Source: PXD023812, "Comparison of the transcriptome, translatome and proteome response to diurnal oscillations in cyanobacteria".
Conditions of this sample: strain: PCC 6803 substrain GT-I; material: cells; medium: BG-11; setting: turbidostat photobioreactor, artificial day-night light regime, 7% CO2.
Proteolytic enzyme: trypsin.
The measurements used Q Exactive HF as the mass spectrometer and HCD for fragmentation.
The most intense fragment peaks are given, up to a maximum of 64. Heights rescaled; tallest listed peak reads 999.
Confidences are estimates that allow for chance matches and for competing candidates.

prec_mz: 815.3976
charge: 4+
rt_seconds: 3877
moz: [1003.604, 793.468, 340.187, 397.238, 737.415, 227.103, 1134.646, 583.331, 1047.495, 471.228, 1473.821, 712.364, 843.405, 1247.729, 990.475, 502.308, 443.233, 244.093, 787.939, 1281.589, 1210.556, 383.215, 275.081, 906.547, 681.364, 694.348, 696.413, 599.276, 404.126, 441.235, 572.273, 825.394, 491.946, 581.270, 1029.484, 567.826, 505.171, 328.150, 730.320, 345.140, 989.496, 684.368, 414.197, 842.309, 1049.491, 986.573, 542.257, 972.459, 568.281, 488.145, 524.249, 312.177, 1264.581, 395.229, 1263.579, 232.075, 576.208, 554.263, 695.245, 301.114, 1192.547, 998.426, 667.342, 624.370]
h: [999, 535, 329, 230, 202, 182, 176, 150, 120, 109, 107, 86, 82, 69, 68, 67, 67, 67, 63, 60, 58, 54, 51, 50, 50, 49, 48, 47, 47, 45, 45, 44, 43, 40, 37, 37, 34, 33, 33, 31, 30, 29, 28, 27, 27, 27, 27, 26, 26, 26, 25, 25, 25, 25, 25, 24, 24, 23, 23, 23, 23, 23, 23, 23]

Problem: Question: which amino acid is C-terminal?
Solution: Arginine (R).

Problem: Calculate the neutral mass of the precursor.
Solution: First m/z − 1.00728, then × 4: 3257.561 Da.

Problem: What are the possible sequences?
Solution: IGAGDQGLMFGYAC(cam)NETPELMPLPISLAHR (almost certain, 99%)

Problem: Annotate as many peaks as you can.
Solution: int PE at 227.103; int AC(cam) at 232.075; int DQ at 244.093; int C(cam)N at 275.081; int GDQ at 301.114; y2 at 312.177; int ETP at 328.150; int PEL at 340.187; int NET at 345.140; y3 at 383.215; y7^2 at 397.238; int C(cam)NE at 404.126; b5 at 414.197; int TPEL at 441.235; int PELM at 471.228; y13^3 at 491.946; y9^2 at 502.308; int C(cam)NET at 505.171; b6-18 at 524.249; b6 at 542.257; y10^2 at 567.826; int PELMP at 568.281; b7-18 at 581.270; y5 at 583.331; b7 at 599.276; y11^2 at 624.370; int PELMPL at 681.364; a8 at 684.368; b8-18 at 694.348; y6 at 696.413; b8 at 712.364; y13^2 at 737.415; y14^2 at 787.939; y7 at 793.468; b9-18 at 825.394; b9 at 843.405; y8 at 906.547; b10-18 at 972.459; y9-17 at 986.573; y17^2 at 989.496; b10 at 990.475; y9 at 1003.604; b11-18 at 1029.484; b11 at 1047.495; y10 at 1134.646; b12-18 at 1192.547; b12 at 1210.556; y11 at 1247.729; b13-18 at 1263.579; b13-18 M+1 at 1264.581; b13 at 1281.589; y13 at 1473.821

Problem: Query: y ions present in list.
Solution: y2, y3, y5, y6, y7, y8, y9, y10, y11, y13, y14 and y17.

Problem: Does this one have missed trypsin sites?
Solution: Zero.

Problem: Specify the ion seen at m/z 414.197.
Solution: mz=414.197; ion=b5; description=the first 5 residues (IGAGD), charge 1+